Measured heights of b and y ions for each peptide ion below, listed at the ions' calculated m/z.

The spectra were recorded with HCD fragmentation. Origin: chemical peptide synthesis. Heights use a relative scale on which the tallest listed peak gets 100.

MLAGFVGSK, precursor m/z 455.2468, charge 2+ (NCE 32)
147.113 4 y1
234.145 8 y2
245.132 20 b2
291.166 28 y3
316.169 3 b3
390.235 17 y4
537.303 6 y5
594.325 27 y6
665.362 100 y7
778.446 26 y8

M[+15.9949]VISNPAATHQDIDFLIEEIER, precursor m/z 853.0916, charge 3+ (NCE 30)
175.119 15 y1
247.111 72 b2
360.195 60 b3
417.246 4 y3
447.227 3 b4
546.288 9 y4
675.331 21 y5
788.415 24 y6
828.915 12 y13^2
879.439 15 y14^2
901.499 14 y7
914.957 12 y15^2
999.002 100 y17^2
1048.567 22 y8
1056.024 15 y18^2
1099.540 92 y19^2
1156.082 80 y20^2
1163.594 21 y9
1205.616 5 y21^2
1276.678 5 y10
1391.705 15 y11
1519.764 16 y12
1656.823 4 y13

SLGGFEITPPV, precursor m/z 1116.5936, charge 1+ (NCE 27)
215.139 13 y2
312.192 100 y3
413.239 13 y4
462.235 3 b5
591.277 10 b6
704.361 6 b7
805.409 15 b8
902.462 4 b9

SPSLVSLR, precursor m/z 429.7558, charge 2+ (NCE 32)
175.119 13 y1
185.092 35 b2
272.124 10 b3
288.203 3 y2
375.235 28 y3
385.208 2 b4
386.240 24 y7^2
474.303 59 y4
484.277 1 b5
587.388 37 y5
674.420 100 y6
684.393 5 b7
771.472 5 y7